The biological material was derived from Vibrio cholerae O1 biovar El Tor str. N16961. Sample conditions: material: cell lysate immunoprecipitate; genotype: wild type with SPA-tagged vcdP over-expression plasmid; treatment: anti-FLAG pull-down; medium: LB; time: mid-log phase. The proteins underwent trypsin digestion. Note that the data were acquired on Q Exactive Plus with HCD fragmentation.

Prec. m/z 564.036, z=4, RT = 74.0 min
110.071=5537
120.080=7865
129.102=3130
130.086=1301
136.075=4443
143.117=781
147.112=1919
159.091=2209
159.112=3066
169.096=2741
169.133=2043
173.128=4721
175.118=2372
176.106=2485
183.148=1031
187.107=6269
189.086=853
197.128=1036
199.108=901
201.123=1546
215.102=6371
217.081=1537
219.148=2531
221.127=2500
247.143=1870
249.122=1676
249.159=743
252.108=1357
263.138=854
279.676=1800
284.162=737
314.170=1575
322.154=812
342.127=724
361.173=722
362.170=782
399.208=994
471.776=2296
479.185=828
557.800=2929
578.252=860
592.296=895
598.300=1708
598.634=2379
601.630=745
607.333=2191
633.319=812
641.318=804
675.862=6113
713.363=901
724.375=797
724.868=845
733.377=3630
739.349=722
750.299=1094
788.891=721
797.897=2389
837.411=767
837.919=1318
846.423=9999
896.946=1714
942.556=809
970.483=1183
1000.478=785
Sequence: VDVFTPEDHVGDVIGDLNRR
How sure: 99%
Mods: none | Share of listed intensity explained: 64% | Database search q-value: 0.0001 | Source protein: Elongation factor G 2 (fusA2, Q9KPM5) | Location: 605-624 | Species: Vibrio cholerae | Observed mass: 2252.115 Da | Order not shown by the fragments: V1-D2, G11-D12, V13-D16, L17-R19
Matched peaks: 110.071 [imm(H)] | 120.080 [imm(F)] | 175.118 [y(1)] | 187.107 [a(2)] | 199.108 [internal TP] | 215.102 [b(2)] | 219.148 [internal VF-CO] | 221.127 [internal FT-CO] | 247.143 [internal VF] | 249.122 [internal FT] | 279.676 [y(4)(2+)] | 314.170 [b(3)] | 342.127 [internal PED] | 362.170 [internal DVF] | 471.776 [y(8)(2+)] | 479.185 [internal PEDH] | 557.800 [y(10)(2+)] | 578.252 [internal PEDHV] | 598.300 [y(16)(3+)] | 598.634 [y(16)(3+) iso1] | 607.333 [y(11)(2+)] | 675.862 [y(12)(2+)] | 713.363 [y(6)-NH3] | 724.375 [y(13)-H2O(2+)] | 724.868 [y(13)-NH3(2+)] | 733.377 [y(13)(2+)] | 788.891 [y(14)-H2O(2+)] | 797.897 [y(14)(2+)] | 837.411 [y(15)-H2O(2+)] | 837.919 [y(15)-H2O(2+) iso1] | 846.423 [y(15)(2+)] | 896.946 [y(16)(2+)] | 970.483 [y(17)(2+)]